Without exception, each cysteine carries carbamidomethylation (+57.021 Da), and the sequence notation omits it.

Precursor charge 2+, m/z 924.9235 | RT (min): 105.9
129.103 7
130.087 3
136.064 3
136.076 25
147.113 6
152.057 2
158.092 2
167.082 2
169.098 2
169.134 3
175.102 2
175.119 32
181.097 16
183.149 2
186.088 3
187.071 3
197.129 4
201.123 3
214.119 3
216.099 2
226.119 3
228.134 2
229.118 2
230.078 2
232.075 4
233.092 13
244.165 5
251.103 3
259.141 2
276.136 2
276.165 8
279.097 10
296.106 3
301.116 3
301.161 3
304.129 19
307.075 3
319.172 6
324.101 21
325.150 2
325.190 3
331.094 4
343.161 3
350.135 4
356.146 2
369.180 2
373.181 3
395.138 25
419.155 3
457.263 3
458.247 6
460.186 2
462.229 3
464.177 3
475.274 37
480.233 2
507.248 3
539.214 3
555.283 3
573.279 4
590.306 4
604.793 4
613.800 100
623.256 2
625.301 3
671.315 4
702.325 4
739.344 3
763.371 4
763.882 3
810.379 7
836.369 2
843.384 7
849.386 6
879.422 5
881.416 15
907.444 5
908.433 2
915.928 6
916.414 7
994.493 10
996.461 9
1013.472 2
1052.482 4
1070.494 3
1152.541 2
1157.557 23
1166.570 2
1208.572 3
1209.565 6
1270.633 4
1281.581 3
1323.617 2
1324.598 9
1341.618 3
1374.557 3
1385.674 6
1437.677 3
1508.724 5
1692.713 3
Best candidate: YCAIDGGVFFEDGSRR
Posterior probability: 50%
Alternatives: YCALDGGVFFEDGSRR (50%)
I/L variants: identical fragment masses.
Precursor neutral mass: 1847.832 Da
Interpreted peaks (first sequence): 136.076 imm(Y), 158.092 y1-NH3, 175.119 y1, 201.123 int(ID-CO), 214.119 int(GGV), 229.118 int(ID), 230.078 int(DGG), 232.075 int(CA), 296.106 a2, 301.161 int(GSR), 324.101 b2, 343.161 int(IDGG), 395.138 b3, 457.263 y4-H2O, 458.247 y4-NH3, 460.186 int(CAID), 475.274 y4, 507.248 y8++, 539.214 int(FFED), 573.279 y5-NH3, 590.306 y5, 604.793 y11-H2O++, 613.800 y11++, 623.256 b5, 671.315 y12++, 702.325 y6-NH3, 763.371 y14++, 836.369 b8, 843.384 y15++, 849.386 y7-NH3, 915.928 p-H2O++, 916.414 p-NH3++, 996.461 y8-NH3, 1013.472 y8, 1152.541 y10-NH3, 1208.572 y11-H2O, 1209.565 y11-NH3, 1323.617 y12-H2O, 1324.598 y12-NH3, 1341.618 y12, 1374.557 b12, 1437.677 y13-NH3, 1508.724 y14-NH3

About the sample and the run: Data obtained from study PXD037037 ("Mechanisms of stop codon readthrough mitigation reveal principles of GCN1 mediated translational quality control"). The study covers Caenorhabditis elegans and Homo sapiens. Digest: trypsin. Which instrument and fragmentation? Q Exactive HF and HCD.